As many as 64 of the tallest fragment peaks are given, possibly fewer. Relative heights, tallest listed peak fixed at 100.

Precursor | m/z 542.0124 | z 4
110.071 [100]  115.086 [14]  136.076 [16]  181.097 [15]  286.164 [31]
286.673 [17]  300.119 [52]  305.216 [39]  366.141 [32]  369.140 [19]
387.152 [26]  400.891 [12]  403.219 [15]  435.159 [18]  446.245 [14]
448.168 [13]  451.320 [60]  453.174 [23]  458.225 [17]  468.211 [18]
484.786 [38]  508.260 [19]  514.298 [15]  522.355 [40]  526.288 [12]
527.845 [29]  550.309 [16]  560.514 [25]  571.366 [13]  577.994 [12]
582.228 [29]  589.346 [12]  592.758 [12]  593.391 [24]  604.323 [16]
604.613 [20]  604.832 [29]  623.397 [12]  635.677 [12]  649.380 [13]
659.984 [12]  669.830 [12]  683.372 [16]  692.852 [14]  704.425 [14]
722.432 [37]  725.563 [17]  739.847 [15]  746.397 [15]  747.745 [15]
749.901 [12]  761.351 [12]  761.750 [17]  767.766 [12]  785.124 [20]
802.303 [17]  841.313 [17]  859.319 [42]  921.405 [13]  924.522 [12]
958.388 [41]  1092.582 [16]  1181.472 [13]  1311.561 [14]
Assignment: (ac)-ADHSFSDGVPSDSVEAAK(tmtpro) (99%)
Modified residues: acetylation on the N-terminus and a TMTpro tag on K18 | Monoisotopic mass: 2164.0245 Da | Precursor mass error: -1.8 ppm | Intensity explained: 44% | Bonds covered: 9 of 17 | Protein match: Nucleosome assembly protein 1-like 4 (NAP1L4, Q99733) | Position in protein: 2-19 | Organism: Homo sapiens
Peak labels: y1 = 451.320, y2 = 522.355, y3 = 593.391, y4 = 722.432, y9(2+) = 604.323, b3 = 366.141, b4 = 453.174, b7 = 802.303, b8 = 859.319, b9 = 958.388, y4-H2O = 704.425, y8-H2O = 1092.582, b4-H2O = 435.159, b5-H2O = 582.228, b8-H2O = 841.313, internal PSD = 300.119, internal PSDS = 387.152, imm H = 110.071

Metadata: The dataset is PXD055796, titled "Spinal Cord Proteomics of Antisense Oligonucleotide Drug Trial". Organism(s): Homo sapiens. Conditions of this sample: run type: fraction series; material: spinal cord tissue; extract: high-pH reversed-phase peptide fraction; fraction: 24. Proteins were cut into peptides with trypsin. The peptide ions were fragmented by HCD; the mass spectrometer was Orbitrap Astral.